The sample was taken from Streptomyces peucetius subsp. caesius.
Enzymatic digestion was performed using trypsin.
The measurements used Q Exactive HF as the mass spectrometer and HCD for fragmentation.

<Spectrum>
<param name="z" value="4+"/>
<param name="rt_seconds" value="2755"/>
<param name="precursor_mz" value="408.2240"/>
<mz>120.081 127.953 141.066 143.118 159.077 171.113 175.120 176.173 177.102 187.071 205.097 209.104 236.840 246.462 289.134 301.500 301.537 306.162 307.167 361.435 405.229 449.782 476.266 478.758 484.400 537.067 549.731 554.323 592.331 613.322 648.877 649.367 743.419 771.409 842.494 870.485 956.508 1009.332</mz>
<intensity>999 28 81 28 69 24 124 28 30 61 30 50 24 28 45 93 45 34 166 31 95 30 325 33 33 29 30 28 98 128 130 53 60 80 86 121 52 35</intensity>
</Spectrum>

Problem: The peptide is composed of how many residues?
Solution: Residues: 14.

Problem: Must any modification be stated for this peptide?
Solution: The answer is no.

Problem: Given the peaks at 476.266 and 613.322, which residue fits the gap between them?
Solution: Difference 137.056, in line with histidine (H) (residue mass 137.059).

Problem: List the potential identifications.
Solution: FGEIARPFVHAVMR
Reliability: secure, 99%

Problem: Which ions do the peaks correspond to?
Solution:
120.08  Imm-F
476.27  y(4)+
307.17  y(5)++
648.88  y(11)++
613.32  y(5)+
175.12  y(1)+
592.33  y(10)++
405.23  y(3)+
771.41  b(7)+
159.08  internal-GE-CO
187.07  internal-GE
743.42  a(7)+
956.51  y(8)+
209.10  internal-HA
289.13  y(2)-NH3+
306.16  y(2)+
478.76  y(8)++
205.10  b(2)+
177.10  a(2)+
143.12  internal-AV-CO
171.11  internal-AV

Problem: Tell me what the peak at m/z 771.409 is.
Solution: The peak at m/z 771.409 is assigned to b(7)+, which represents the first 7 residues (FGEIARP), charge 1+.